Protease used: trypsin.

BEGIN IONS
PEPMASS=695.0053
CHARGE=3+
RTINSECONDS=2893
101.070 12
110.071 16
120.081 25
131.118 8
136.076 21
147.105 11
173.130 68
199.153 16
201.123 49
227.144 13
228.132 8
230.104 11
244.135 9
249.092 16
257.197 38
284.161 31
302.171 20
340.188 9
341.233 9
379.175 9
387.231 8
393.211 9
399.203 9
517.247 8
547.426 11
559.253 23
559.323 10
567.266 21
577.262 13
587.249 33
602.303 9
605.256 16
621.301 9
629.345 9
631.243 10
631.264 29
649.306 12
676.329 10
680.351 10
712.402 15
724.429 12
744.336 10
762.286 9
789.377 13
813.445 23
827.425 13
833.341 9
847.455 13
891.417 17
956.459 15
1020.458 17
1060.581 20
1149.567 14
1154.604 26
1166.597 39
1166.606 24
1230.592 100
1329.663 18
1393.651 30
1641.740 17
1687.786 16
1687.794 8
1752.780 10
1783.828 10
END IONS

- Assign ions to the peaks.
  379.175 is y3 | 631.264 is y5 | 744.336 is y6 | 891.417 is y7 | 1020.458 is y8 | 567.266 is y9++ | 1230.592 is y10 | 1393.651 is y11 | 1641.740 is y13 | 201.123 is b2 | 680.351 is y6-CH4SO | 956.459 is y8-CH4SO | 1166.597 is y10-CH4SO | 1329.663 is y11-CH4SO | 1752.780 is y14-NH3 | 1687.794 is b14-NH3 | 173.130 is a2 | 340.188 is internal-PIE | 101.070 is immonium Q | 110.071 is immonium H | 120.081 is immonium F | 136.076 is immonium Y

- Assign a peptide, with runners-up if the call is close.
  SLLQTM(+15.99)YPIEFIHDGM(+15.99)R
Confidence: secure, 99%

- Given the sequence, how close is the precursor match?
  The error is +1.3 ppm, given a calculated m/z of 695.0044.

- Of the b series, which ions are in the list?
  b2.

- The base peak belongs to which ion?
  Ion: y10. m/z: 1230.592. Corresponds to the last 10 residues (PIEFIHDGMR), charge 1+.